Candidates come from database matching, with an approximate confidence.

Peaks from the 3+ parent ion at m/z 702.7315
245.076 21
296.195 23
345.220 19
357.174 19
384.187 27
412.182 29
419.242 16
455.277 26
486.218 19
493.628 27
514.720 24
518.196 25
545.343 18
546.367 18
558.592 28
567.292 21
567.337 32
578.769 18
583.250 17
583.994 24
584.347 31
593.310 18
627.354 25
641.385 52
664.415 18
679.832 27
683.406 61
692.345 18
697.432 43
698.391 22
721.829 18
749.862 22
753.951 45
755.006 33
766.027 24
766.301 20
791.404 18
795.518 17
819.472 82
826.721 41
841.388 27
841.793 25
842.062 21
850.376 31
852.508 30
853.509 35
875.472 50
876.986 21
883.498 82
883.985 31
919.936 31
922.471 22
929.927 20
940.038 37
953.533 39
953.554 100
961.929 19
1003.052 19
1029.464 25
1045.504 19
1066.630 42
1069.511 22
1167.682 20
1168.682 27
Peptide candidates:
1) INIQDEILTLTGLHSIIGR (confidence 99%)
Chemical formula: C93H160N26O29 | Bond coverage: 10 of 18 | Precursor neutral mass: 2105.173 Da
Annotation:
y3	345.220
y5	545.343
y8	852.508
y9	953.554
y10	1066.630
y11	1167.682
y11 2+	584.347
y13 2+	697.432
y15 2+	819.472
y16 2+	883.498
y17 2+	940.038
int(IQDE)	486.218
y11 13C	1168.682

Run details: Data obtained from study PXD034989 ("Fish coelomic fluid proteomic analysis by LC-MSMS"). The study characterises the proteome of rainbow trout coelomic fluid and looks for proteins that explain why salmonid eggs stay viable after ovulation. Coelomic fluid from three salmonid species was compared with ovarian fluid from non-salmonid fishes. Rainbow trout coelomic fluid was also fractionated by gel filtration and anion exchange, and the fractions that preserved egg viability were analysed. Digested with trypsin. Mass spectrometer: timsTOF Pro.